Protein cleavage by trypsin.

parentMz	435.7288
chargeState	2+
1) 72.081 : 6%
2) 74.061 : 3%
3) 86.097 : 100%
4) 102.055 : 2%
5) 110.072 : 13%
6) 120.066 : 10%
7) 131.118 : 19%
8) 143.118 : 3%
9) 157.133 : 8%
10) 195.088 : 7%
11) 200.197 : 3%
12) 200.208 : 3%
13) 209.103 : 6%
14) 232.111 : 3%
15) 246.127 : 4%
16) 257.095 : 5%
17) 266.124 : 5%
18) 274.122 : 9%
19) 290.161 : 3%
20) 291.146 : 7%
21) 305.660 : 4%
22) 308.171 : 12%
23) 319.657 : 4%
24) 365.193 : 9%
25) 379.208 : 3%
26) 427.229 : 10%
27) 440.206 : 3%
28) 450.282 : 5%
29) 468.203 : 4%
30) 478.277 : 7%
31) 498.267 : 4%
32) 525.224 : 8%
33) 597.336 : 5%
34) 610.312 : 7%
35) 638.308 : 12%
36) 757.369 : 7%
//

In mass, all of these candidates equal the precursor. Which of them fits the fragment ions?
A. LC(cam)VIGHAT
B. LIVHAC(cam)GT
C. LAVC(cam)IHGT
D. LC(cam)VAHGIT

Answer: D

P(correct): 0.99
What each peak is: imm V at 72.081, imm T at 74.061, imm L/I at 86.097, y1-H2O at 102.055, imm H at 110.072, y1 at 120.066, internal HG at 195.088, internal AH at 209.103, a2 at 246.127, internal AHG at 266.124, b2 at 274.122, b5^2+ at 291.146, internal VAH at 308.171, b6^2+ at 319.657, internal VAHG at 365.193, internal AHGI at 379.208, y4 at 427.229, internal C(cam)VAH at 468.203, y5 at 498.267, y6 at 597.336, a6 at 610.312, b6 at 638.308, y7 at 757.369